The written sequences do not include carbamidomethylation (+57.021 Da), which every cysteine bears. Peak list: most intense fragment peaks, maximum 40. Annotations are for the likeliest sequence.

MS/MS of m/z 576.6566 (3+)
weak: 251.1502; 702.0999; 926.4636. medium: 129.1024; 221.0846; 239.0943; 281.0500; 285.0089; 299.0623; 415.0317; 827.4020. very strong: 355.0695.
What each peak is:
y8 827.40
y9 926.46
y1-H2O 129.10
Peptide: KPHLNIVVTGHVDNGK - 0.60

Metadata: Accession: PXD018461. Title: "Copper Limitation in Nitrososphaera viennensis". Organism of origin: Nitrososphaera viennensis EN76. Sample conditions: strain: EN76; material: cells; treatment: copper limitation (TETA chelator); time: 13 days; extract: TRIzol protein extract. Digest: trypsin. Source instrument: Q Exactive Plus. The software merged each recognised isotope cluster into one peak at charge 1.